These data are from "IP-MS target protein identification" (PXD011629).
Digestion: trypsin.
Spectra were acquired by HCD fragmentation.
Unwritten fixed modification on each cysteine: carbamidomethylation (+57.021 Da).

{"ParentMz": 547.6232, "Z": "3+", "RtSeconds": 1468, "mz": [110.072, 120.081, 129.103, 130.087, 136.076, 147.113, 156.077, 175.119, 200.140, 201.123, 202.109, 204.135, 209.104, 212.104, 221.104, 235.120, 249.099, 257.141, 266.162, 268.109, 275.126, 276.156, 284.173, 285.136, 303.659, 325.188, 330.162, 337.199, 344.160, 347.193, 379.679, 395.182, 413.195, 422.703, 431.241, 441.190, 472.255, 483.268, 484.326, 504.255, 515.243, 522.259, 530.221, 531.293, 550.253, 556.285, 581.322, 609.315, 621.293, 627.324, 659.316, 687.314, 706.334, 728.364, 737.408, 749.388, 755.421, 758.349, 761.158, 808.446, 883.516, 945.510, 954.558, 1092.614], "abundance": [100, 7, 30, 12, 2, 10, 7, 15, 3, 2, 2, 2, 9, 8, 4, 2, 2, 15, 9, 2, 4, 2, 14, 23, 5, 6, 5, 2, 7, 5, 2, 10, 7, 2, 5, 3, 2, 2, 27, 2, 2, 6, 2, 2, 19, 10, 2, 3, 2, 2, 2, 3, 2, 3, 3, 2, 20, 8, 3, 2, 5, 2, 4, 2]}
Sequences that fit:
1. HFQHHAKPNIFHK | 0.99
Modified residues: none
Elemental formula: C77H109N25O16
Monoisotopic mass: 1639.8484 Da
Cleavages seen: 9 of 12
Stretches of unproven order: H1-F2, P8-I10
Matched peaks:
  110.072 immonium H
  129.103 y1-H2O
  285.136 b2
  755.421 y6
  550.253 b4
  257.141 a2
  284.173 y2
  130.087 y1-NH3
  395.182 b3-H2O
  147.113 y1
  266.162 y2-H2O
  209.104 internal HA
  212.104 internal PN
  758.349 b6
  344.160 b5(2+)
  120.081 immonium F
  413.195 b3
  522.259 a4
  325.188 internal PNI
  883.516 y7
  431.241 y3
  275.126 internal HH
  954.558 y8
  609.315 internal PNIFH
  687.314 b5
  200.140 internal AK
  472.255 internal PNIF
  659.316 a5
  379.679 b6(2+)
  337.199 internal HAK